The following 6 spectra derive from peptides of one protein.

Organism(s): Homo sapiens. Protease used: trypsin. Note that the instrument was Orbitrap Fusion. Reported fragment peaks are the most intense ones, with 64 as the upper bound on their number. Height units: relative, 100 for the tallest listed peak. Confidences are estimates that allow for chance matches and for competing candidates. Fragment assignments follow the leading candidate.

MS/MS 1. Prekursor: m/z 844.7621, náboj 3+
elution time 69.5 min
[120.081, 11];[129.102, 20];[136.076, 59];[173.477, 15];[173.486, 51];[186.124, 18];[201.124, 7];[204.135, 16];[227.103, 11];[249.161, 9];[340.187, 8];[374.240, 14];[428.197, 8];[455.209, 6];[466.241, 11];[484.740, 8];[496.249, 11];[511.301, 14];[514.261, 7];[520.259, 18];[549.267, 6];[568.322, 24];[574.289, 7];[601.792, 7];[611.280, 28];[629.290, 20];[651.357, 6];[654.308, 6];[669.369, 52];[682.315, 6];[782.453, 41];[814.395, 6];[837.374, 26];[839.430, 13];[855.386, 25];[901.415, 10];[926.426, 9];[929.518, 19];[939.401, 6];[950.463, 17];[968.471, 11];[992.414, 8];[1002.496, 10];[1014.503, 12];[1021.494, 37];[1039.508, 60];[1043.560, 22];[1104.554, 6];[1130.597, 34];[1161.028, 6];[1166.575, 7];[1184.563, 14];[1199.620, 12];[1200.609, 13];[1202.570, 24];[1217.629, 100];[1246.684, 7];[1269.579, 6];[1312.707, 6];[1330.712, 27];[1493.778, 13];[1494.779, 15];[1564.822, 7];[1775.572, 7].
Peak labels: 120.08 = immonium F, 129.10 = y1-H2O+, 136.08 = immonium Y, 186.12 = y2-H2O+, 201.12 = int(IS), 204.14 = y2+, 227.10 = int(PE), 340.19 = int(PEL), 374.24 = y4+, 428.20 = b8++, 484.74 = b9++, 496.25 = b5-H2O+, 511.30 = y5+, 514.26 = b5+, 520.26 = b10++, 568.32 = y6+, 574.29 = int(PELAY), 601.79 = b11++, 611.28 = b6-H2O+, 629.29 = b6+, 651.36 = y7-H2O+, 669.37 = y7+, 782.45 = y8+, 837.37 = b8-H2O+, 855.39 = b8+, 929.52 = y9+, 950.46 = b9-H2O+, 968.47 = b9+, 1002.50 = b19-H2O++, 1021.49 = b10-H2O+, 1039.51 = b10+, 1043.56 = y10+, 1130.60 = y11+, 1184.56 = b11-H2O+, 1199.62 = y12-H2O+, 1200.61 = y12-NH3+, 1202.57 = b11+, 1217.63 = y12+, 1312.71 = y13-H2O+, 1330.71 = y13+, 1493.78 = y14+, 1494.78 = y14+ iso1, 1564.82 = y15+
Peptide matches:
* EAGKQDPELAYISSNFITGHGIGK [almost certain]

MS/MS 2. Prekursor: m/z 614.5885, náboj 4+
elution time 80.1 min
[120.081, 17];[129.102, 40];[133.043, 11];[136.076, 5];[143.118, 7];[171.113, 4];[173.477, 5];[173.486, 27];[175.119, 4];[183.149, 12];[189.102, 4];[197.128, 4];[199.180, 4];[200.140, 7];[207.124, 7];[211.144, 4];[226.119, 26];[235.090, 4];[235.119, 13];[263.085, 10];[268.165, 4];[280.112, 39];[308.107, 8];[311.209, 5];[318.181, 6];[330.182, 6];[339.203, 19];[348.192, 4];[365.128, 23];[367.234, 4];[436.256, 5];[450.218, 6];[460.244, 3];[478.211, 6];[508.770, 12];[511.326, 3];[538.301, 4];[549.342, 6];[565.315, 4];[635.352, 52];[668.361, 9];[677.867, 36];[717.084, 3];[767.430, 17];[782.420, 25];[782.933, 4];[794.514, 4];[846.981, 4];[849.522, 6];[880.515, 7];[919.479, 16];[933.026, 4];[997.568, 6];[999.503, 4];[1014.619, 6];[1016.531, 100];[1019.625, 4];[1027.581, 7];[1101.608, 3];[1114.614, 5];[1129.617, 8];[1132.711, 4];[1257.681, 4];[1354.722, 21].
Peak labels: 120.08 = immonium F, 133.04 = a1+, 136.08 = immonium Y, 143.12 = int(GI-CO), 171.11 = int(GI), 175.12 = y1+, 183.15 = int(PI-CO), 197.13 = int(PV), 200.14 = int(AK), 207.12 = int(PH-CO), 211.14 = int(PI), 226.12 = int(PQ), 235.12 = int(PH), 280.11 = a2+, 308.11 = b2+, 318.18 = y5++, 339.20 = int(IPQ), 365.13 = b3+, 436.26 = int(PIPQ), 450.22 = a4+, 460.24 = y7++, 478.21 = b4+, 508.77 = y8++, 538.30 = y4+, 549.34 = int(PIPQI), 565.32 = y9++, 635.35 = y5+, 677.87 = y11++, 782.42 = y6+, 782.93 = y13++, 846.98 = y14++, 919.48 = y7+, 933.03 = y16++, 999.50 = y8-NH3+, 1016.53 = y8+, 1101.61 = b10+, 1129.62 = y9+, 1257.68 = y10+, 1354.72 = y11+
Peptide matches:
* C(cam)FGILTAKPIPQIPHFPVYTR [almost certain]

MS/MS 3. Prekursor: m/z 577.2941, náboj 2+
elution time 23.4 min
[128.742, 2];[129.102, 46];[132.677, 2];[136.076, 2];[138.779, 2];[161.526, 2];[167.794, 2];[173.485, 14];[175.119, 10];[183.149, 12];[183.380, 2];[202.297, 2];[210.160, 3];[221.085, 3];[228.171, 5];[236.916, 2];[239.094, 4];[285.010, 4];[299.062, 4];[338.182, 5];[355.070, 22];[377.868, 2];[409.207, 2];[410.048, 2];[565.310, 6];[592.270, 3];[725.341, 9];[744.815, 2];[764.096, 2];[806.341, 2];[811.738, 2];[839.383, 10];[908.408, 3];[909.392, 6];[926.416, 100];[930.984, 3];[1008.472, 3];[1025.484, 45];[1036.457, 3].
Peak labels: 136.08 = immonium Y, 175.12 = y1+, 210.16 = b2-H2O+, 228.17 = b2+, 338.18 = y2+, 565.31 = y4+, 725.34 = y5+, 839.38 = y6+, 908.41 = y7-H2O+, 909.39 = y7-NH3+, 926.42 = y7+, 1025.48 = y8+
Peptide matches:
* KVSNC(cam)NLYR [almost certain]

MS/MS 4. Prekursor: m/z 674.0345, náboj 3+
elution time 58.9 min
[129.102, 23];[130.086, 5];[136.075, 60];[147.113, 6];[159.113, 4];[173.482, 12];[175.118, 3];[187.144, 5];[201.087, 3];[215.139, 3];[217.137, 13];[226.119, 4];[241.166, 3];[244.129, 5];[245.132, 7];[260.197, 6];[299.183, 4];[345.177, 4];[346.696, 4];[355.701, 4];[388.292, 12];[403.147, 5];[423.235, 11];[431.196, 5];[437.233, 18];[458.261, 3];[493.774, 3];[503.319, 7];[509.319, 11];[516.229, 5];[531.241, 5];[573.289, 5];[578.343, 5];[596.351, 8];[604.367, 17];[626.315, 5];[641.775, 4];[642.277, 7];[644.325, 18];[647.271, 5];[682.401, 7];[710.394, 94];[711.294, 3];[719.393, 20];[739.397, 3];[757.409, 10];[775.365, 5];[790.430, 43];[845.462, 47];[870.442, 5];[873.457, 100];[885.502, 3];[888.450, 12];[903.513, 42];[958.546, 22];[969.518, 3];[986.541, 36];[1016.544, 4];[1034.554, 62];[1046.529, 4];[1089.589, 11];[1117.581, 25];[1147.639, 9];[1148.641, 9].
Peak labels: 129.10 = y1-H2O+, 130.09 = y1-NH3+, 136.08 = immonium Y, 147.11 = y1+, 217.14 = int(IM-CO), 244.13 = int(DK), 245.13 = int(IM), 260.20 = y2+, 299.18 = b3+, 345.18 = int(TDK), 346.70 = b7-H2O++, 355.70 = b7++, 388.29 = y3+, 403.15 = int(ADTD), 431.20 = int(MLAD), 437.23 = b8++, 458.26 = int(TDKI), 493.77 = b9++, 503.32 = y4+, 509.32 = b5+, 578.34 = b6-H2O+, 596.35 = b6+, 604.37 = y5+, 682.40 = a7+, 710.39 = b7+, 719.39 = y6+, 790.43 = y7+, 845.46 = a8+, 873.46 = b8+, 885.50 = y8-H2O+, 903.51 = y8+, 958.55 = a9+, 969.52 = b9-NH3+, 986.54 = b9+, 1016.54 = y9-H2O+, 1034.55 = y9+, 1089.59 = a10+, 1117.58 = b10+, 1147.64 = y10+, 1148.64 = y10+ iso1
Peptide matches:
* ARAPISNYIMLADTDKIK [almost certain]

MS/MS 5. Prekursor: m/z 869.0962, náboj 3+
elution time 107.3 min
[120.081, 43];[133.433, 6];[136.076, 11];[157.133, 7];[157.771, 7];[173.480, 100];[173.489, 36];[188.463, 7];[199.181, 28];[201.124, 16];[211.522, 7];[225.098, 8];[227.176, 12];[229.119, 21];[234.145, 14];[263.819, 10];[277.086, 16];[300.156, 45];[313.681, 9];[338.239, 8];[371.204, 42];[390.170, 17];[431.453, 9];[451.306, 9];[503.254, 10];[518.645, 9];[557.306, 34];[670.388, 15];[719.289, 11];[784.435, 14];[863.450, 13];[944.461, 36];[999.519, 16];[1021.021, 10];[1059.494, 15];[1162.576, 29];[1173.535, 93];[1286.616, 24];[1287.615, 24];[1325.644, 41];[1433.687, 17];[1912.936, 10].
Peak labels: 120.08 = immonium F, 199.18 = a2+, 201.12 = int(IS), 225.10 = int(HS), 227.18 = b2+, 234.15 = y2+, 277.09 = int(M(ox)E), 371.20 = y3+, 390.17 = int(LM(ox)E), 503.25 = b4+, 557.31 = y5+, 670.39 = y6+, 784.44 = y7+, 944.46 = y8+, 1059.49 = y9+, 1173.54 = y10+, 1286.62 = y11+, 1287.62 = y11+ iso1, 1433.69 = y12+
Peptide matches:
* LLM(ox)ELEEALNFINDC(cam)NISVHSK [almost certain]

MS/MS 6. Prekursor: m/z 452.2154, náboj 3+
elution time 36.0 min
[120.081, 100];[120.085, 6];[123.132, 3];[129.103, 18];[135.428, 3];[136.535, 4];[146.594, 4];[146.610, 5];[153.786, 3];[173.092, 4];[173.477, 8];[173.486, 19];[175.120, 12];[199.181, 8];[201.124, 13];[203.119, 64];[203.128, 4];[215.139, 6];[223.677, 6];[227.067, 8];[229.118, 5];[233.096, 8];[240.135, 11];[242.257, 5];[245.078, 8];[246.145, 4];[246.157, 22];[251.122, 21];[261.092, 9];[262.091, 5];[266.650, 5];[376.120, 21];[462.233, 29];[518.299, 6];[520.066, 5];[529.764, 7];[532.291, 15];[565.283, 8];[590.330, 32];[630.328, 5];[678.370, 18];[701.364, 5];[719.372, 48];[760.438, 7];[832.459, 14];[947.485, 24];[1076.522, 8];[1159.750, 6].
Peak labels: 120.08 = immonium F, 175.12 = y1+, 201.12 = int(DI-CO), 227.07 = int(ED-H2O), 229.12 = int(DI), 233.10 = int(ME-CO), 245.08 = int(ED), 246.16 = y2+, 251.12 = a2+, 261.09 = int(ME), 376.12 = int(MED), 462.23 = y4+, 529.76 = y9-H2O++, 590.33 = y5+, 701.36 = y6-H2O+, 719.37 = y6+, 832.46 = y7+, 947.49 = y8+, 1076.52 = y9+
Peptide matches:
* FMEDIEKSEAR [almost certain]

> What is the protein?
Endoribonuclease Dicer (DICER1, Q9UPY3).